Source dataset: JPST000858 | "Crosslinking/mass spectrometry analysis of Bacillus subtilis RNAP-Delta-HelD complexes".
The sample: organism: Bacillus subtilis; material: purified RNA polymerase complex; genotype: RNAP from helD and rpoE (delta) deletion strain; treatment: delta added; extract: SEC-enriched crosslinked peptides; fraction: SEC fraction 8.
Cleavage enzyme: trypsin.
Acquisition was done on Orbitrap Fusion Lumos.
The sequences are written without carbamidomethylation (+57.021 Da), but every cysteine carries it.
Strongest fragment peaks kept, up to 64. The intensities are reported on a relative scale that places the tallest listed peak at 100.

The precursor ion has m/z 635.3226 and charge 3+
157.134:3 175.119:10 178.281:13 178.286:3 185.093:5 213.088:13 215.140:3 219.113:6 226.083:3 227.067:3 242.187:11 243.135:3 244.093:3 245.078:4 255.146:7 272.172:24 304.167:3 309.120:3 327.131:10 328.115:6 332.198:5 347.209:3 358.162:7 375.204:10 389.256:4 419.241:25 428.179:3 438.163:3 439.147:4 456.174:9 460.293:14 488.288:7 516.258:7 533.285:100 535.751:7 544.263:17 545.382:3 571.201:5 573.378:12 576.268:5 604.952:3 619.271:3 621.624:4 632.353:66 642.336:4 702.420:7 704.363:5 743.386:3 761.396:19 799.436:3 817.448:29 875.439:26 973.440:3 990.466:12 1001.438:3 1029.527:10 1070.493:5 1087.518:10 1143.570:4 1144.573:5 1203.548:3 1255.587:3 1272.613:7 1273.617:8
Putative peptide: LKFAIEDPDNEVNFPR
How sure: 0.99
Mods: none
Elemental formula: C86H130N22O27
Precursor error: -0.8 ppm
Intensity explained: 86%
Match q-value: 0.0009
Measured neutral mass: 1902.946 Da
Annotation:
157.134 3 ?
175.119 10 y1
178.281 13 ?
178.286 3 ?
185.093 5 internal-DP-CO
213.088 13 internal-DP
215.140 3 internal-IE-CO
219.113 6 internal-FA
226.083 3 internal-NE-H2O
227.067 3 internal-ED-H2O
242.187 11 b2
243.135 3 internal-IE
244.093 3 internal-NE
245.078 4 internal-ED
255.146 7 y2-NH3
272.172 24 y2
304.167 3 ?
309.120 3 ?
327.131 10 internal-PDN
328.115 6 internal-DPD
332.198 5 internal-FAI
347.209 3 internal-KFA
358.162 7 internal-IED
375.204 10 ?
389.256 4 b3
419.241 25 y3
428.179 3 ?
438.163 3 ?
439.147 4 ?
456.174 9 internal-PDNE
460.293 14 b4
488.288 7 ?
516.258 7 y4-NH3
533.285 100 y4
535.751 7 y9-NH3²⁺
544.263 17 y9²⁺
545.382 3 a5
571.201 5 ?
573.378 12 b5
576.268 5 ?
604.952 3 ?
619.271 3 ?
621.624 4 ?
632.353 66 y5
642.336 4 ?
702.420 7 b6
704.363 5 ?
743.386 3 y6-H2O
761.396 19 y6
799.436 3 b7-H2O
817.448 29 b7
875.439 26 y7
973.440 3 y8-NH3
990.466 12 y8
1001.438 3 ?
1029.527 10 b9
1070.493 5 y9-NH3
1087.518 10 y9
1143.570 4 b10
1144.573 5 b10 13C
1203.548 3 ?
1255.587 3 b11-NH3
1272.613 7 b11
1273.617 8 b11 13C